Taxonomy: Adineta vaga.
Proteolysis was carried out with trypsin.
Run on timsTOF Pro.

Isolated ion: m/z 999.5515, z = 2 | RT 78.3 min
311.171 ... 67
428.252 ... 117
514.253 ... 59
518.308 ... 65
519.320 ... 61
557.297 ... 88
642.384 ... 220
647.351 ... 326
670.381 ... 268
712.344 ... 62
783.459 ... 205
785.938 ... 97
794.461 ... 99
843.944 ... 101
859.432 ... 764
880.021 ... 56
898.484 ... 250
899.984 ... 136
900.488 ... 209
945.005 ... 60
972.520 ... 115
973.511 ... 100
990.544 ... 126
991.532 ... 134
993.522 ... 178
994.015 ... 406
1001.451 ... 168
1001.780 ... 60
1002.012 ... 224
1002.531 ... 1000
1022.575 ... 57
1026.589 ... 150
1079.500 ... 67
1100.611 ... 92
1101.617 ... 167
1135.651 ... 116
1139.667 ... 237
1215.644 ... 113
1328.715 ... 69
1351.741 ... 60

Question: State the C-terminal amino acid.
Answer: Residue: arginine (R).

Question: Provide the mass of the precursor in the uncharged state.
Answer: Computed: 1997.088 Da. Method: (m/z − 1.00728) × 2.

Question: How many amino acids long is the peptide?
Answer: Number of residues: 17.

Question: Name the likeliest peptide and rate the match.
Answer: AKLDEILDKLPDEFPVR
Match probability: 99%

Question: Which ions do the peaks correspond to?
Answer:
518.308,y4
647.351,y5
859.432,y7
972.520,y8
1100.611,y9
1215.644,y10
1328.715,y11
785.938,y13^2
899.984,y15^2
428.252,b4
557.297,b5
670.381,b6
783.459,b7
898.484,b8
1026.589,b9
1139.667,b10
1351.741,b12
642.384,a6
990.544,p-18^2
900.488,y15^2 13C